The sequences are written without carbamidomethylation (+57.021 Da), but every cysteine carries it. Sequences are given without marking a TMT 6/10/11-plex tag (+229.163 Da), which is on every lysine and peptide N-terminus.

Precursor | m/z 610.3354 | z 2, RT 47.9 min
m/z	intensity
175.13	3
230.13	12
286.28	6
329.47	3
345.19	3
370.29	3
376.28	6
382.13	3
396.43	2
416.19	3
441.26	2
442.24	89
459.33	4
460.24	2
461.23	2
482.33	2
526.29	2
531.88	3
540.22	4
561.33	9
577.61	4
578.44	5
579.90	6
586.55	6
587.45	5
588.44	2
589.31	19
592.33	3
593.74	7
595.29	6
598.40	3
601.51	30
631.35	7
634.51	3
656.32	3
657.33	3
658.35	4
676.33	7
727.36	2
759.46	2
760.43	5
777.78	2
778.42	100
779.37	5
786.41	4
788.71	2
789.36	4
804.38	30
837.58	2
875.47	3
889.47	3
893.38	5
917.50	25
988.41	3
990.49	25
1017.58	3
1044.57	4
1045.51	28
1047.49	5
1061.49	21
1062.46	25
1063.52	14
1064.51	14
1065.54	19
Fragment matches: y1 175.13; y3 416.19; y5 631.35; y6 778.42; y7 893.38; b2 442.24; b3 589.31; b4 676.33; b5 804.38; b6 917.50; b7 1045.51; y4-H2O 526.29; y6-H2O 760.43; y7-H2O 875.47; b4-H2O 658.35; b5-H2O 786.41; a3 561.33; a6 889.47; a7 1017.58; precursor-H2O++ 601.51; y6 isotope 779.37
Peptide: PDFSQLQR
Certainty: 0.90
Formula: C51[13C]4H87N14[15N]O16; Calculated mass: 1218.6560 Da; Error: +0.2 ppm; Cleavages seen: 7 of 7; Precursor neutral mass: 1218.656 Da; Order not fixed by the main ion series: none

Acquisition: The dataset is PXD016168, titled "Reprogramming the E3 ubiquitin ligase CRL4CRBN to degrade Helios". Species of origin: Homo sapiens. The digesting enzyme was trypsin. Instrument and fragmentation method: Orbitrap Fusion Lumos, CID. Fragment m/z values are accurate only to about 0.5.